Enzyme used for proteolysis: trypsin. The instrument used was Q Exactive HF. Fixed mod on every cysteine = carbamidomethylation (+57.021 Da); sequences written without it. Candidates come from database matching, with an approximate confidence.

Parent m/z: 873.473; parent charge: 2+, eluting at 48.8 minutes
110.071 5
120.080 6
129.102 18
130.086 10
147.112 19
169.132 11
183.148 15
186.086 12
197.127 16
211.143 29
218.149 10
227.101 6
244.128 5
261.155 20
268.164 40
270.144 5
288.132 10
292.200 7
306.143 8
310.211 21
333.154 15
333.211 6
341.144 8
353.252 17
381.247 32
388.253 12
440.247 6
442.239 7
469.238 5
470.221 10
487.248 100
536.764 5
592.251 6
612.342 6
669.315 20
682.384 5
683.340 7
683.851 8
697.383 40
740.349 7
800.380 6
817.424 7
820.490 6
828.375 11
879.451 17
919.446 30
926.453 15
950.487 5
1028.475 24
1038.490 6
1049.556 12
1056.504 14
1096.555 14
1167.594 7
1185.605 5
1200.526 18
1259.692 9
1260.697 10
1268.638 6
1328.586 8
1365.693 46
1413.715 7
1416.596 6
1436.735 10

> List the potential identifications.
1. LPVAPTAGIGGDPIPENK [secure]

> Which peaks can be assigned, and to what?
{"147.112": "y1", "261.155": "y2", "487.248": "y4", "697.383": "y6", "926.453": "y9", "1096.555": "y11", "1167.594": "y12", "1268.638": "y13", "1365.693": "y14", "1436.735": "y15", "211.143": "b2", "310.211": "b3", "381.247": "b4", "820.490": "b9", "1049.556": "b12", "1259.692": "b14", "129.102": "y1-H2O", "130.086": "y1-NH3", "244.128": "y2-NH3", "469.238": "y4-H2O", "470.221": "y4-NH3", "292.200": "b3-H2O", "183.148": "a2", "353.252": "a4", "169.132": "int(PV-CO)", "197.127": "int(PV)", "227.101": "int(PE)", "268.164": "int(PVA)", "270.144": "int(APT)", "341.144": "int(PEN)", "440.247": "int(PTAGI)", "1260.697": "b14 M+1"}

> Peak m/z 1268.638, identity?
It is y13 at m/z 1268.638: the last 13 residues (TAGIGGDPIPENK), charge 1+.

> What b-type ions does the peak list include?
b2, b3, b4, b9, b12 and b14.